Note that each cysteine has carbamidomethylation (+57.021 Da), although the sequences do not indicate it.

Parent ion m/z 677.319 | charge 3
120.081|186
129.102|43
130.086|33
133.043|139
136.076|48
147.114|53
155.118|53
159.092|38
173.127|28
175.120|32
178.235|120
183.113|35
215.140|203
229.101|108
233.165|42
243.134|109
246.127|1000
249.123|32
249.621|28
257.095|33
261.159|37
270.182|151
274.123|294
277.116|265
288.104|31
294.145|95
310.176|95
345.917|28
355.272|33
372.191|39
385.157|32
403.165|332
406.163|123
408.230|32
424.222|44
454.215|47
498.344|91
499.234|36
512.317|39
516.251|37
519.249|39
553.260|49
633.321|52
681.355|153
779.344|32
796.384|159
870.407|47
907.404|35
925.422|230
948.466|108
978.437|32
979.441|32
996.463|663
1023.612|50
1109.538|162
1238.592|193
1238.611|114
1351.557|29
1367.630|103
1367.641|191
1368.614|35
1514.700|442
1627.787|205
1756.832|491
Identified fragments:
147.11  y1
310.18  y2
424.22  y3
553.26  y4
681.36  y5
796.38  y6
925.42  y7
996.46  y8
1109.54  y9
1238.59  y10
1367.63  y11
1514.70  y12
1627.79  y13
1756.83  y14
274.12  b2
403.17  b3
516.25  b4
129.10  y1-H2O
130.09  y1-NH3
907.40  y7-H2O
454.22  y7-H2O++
978.44  y8-H2O
979.44  y8-NH3
870.41  y14-NH3++
385.16  b3-H2O
133.04  a1
246.13  a2
215.14  int LE-CO
233.17  int LF-CO
243.13  int LE
249.12  int FE-CO
261.16  int LF
277.12  int FE
406.16  int FEE
120.08  immonium F
136.08  immonium Y
Ranking:
#1 CLELFEELAEDKENYK, 99%
Modified residues: only the fixed ones | Molecular formula: C89H136N20O32S | Bond coverage: 14 of 15 | Neutral mass: 2028.935 Da | Residues whose order the peaks leave open: C1-L2

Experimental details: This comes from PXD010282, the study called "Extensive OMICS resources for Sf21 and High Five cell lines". The study's record names Spodoptera frugiperda and Trichoplusia ni. Recorded for this sample: strain: High Five; material: cells; extract: tryptic peptides, high pH reversed-phase prefractionated; method: MaxQuant Andromeda peak list, HCD FTMS. The proteins were cleaved with trypsin. Peaks come from MaxQuant's processed lists, in which most multiply charged fragments are given as 1+.